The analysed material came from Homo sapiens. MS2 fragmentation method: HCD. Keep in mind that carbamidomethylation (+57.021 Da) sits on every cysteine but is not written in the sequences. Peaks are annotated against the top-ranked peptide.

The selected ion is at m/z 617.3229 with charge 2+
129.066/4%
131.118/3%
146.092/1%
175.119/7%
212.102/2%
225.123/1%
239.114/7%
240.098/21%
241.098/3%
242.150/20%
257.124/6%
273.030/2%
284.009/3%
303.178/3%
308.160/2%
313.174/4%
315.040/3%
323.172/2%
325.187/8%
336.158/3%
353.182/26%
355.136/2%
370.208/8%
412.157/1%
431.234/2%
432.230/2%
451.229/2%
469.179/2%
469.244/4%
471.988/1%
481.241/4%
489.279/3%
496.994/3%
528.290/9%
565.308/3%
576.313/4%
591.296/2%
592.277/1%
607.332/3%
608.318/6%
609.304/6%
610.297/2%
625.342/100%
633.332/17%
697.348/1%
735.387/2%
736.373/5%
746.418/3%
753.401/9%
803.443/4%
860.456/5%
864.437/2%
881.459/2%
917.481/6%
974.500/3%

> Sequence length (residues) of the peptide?
Peptide length = 10 residues.

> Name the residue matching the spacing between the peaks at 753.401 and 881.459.
gap=128.058; residue=glutamine (Q); residue mass=128.059

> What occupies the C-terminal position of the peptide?
Arginine [R].

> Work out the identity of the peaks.
y1 +R	175.119
y2 +Q	303.178
y3 +Q	431.234
y4 +P	528.290
y5 +P	625.342
y5++	313.174
y6 +Q	753.401
y7 +Q	881.459
b2 +(-17.03)-QQ	240.098
b3 +L	353.182
b4 +Q	481.241
b5 +Q	609.304
y6-NH3	736.373
y7-NH3	864.437
b3-NH3	336.158
b5-NH3	592.277
a2	212.102
a3	325.187
precursor-H2O++	608.318
internal QL	242.150
internal QQ	257.124
internal QPP	323.172
internal QLQ	370.208
internal QQPP	451.229

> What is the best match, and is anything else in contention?
(-17.03)-QQLQQPPQQR (prob. 0.99)

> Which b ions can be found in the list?
b2, b3, b4 and b5.